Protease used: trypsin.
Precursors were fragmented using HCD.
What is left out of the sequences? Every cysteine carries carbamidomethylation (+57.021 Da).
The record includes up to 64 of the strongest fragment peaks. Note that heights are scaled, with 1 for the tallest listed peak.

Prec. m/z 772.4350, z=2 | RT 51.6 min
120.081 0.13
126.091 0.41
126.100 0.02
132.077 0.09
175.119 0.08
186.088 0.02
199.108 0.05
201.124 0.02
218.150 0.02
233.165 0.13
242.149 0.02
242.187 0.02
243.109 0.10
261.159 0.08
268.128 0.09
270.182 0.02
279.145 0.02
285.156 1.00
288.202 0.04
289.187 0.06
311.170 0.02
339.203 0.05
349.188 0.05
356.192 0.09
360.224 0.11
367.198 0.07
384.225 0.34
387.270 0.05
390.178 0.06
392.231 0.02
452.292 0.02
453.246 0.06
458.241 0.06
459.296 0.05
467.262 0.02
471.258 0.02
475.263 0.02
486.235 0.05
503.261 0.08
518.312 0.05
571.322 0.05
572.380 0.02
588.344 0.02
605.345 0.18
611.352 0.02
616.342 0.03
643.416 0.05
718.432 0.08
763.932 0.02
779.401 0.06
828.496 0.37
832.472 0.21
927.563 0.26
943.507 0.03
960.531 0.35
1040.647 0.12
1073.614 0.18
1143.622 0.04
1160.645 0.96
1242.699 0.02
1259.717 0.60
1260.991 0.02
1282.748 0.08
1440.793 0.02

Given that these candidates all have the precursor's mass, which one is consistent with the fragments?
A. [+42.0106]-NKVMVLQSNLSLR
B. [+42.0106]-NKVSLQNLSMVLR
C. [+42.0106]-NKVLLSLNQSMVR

B - [+42.0106]-NKVSLQNLSMVLR.

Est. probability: 0.98
Peak annotations:
- y1+, 175.119
- internal SL, 201.124
- internal LQ, 242.149
- internal QN, 243.109
- b2-NH3+, 268.128
- b2+, 285.156
- y2+, 288.202
- internal LQN, 356.192
- b3-NH3+, 367.198
- b3+, 384.225
- y3+, 387.270
- b4-H2O+, 453.246
- b4+, 471.258
- y4+, 518.312
- y5+, 605.345
- y6+, 718.432
- y7+, 832.472
- y8-NH3+, 943.507
- y8+, 960.531
- y9+, 1073.614
- y10-NH3+, 1143.622
- y10+, 1160.645
- y11-NH3+, 1242.699
- y11+, 1259.717